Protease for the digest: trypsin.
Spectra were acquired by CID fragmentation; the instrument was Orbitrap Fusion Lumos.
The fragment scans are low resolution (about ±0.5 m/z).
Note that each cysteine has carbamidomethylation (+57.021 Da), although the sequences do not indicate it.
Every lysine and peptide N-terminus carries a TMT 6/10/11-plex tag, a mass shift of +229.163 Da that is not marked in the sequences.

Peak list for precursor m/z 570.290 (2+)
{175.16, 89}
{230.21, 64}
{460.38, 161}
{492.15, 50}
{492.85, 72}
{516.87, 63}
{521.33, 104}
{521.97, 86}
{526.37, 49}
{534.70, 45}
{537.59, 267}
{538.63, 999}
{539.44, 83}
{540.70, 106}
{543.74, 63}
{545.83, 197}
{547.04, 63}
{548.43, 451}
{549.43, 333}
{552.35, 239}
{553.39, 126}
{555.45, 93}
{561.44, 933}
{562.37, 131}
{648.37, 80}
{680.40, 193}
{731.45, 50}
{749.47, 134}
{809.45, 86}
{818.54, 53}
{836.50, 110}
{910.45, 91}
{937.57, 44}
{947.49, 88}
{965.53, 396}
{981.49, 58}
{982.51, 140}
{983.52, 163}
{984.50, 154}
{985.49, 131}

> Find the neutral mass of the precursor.
Using (m/z − 1.00728) × 2, the mass is 1138.565 Da.

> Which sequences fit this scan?
TETSTSER, probability 99%

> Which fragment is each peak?
175.16 [y1], 460.38 [b2], 648.37 [b4], 680.40 [y6], 731.45 [b5-18], 749.47 [b5], 809.45 [y7], 818.54 [b6-18], 836.50 [b6], 937.57 [a7], 947.49 [b7-18], 965.53 [b7]

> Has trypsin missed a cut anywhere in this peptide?
No.

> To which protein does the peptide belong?
Mucin-16 (MUC16, Q8WXI7), residues 3654 to 3661.

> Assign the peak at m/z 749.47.
m/z 749.47 is b5: the first 5 residues (TETST), charge 1+.

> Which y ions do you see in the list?
y1, y6 and y7.